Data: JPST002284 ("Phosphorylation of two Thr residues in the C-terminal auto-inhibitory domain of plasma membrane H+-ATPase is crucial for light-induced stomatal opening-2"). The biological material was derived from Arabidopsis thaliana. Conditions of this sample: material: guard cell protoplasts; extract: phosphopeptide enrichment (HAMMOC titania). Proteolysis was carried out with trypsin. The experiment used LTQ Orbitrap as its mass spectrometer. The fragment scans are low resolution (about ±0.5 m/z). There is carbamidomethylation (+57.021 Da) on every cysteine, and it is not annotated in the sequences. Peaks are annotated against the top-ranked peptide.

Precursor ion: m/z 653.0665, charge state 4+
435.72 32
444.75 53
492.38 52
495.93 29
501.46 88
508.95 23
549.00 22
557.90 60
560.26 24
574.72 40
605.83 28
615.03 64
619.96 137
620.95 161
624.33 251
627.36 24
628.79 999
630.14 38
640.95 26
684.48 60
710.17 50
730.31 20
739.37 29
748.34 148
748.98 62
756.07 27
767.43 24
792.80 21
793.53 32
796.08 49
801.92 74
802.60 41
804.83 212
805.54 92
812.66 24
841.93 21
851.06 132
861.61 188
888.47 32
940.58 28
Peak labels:
501.46 b9^2
628.79 precursor-H3PO4^4
730.31 b6
748.34 y13^2 or b14-H3PO4^2
756.07 y14-H3PO4^2
804.83 y14^2
861.61 y15^2
888.47 b8
940.58 y17^2
Call: TRETLESALLKSPS(ph)PDNNNVSEK (40%); alternatively TRETLESALLKSPSPDNNNVS(ph)EK (30%); alternatively TRETLESALLKS(ph)PSPDNNNVSEK (20%)
Precursor neutral mass: 2608.237 Da